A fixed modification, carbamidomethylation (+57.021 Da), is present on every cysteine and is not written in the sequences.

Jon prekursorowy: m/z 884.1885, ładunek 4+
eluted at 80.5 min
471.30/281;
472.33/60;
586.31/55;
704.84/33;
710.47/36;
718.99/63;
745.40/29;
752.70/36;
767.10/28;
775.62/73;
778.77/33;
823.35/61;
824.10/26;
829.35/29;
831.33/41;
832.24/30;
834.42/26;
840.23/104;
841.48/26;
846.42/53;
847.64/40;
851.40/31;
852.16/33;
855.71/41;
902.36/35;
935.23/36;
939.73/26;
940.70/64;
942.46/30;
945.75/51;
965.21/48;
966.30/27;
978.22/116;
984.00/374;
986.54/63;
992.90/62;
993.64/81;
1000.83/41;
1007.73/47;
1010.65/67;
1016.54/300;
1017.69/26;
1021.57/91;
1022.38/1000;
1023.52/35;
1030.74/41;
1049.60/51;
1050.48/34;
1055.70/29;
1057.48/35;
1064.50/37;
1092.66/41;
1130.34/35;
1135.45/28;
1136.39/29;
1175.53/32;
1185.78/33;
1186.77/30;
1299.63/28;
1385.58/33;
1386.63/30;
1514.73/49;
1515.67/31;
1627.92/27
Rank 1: DEAESGRIQAKNHLESYAYSLRNSLDDPNLK [0.99]
Mods: none
Molecular formula: C150H237N45O54
Monoisotopic mass: 3532.7183 Da
Error: +1.9 ppm
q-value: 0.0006
Observed mass: 3532.725 Da
Order not fixed by the main ion series: D1-R7, I8-Q9, L14-E15, S16-Y17, A18-D27, P28-K31
Matched peaks:
- 471.30: y4
- 1049.60: y18^2+
- 745.40: b7
- 986.54: b9
- 1057.48: b10
- 1185.78: b11
- 1299.63: b12
- 840.23: b15^2+
- 965.21: b17^2+
- 472.33: y4 isotope
- 1186.77: b11 isotope

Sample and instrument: Origin (species): Schizosaccharomyces pombe OY26. Enzymatic digestion was performed using Asp-N. The mass spectrometer used was LTQ Orbitrap Elite, with CID as the fragmentation method. Fragment masses are of low resolution, good to about 0.5 m/z.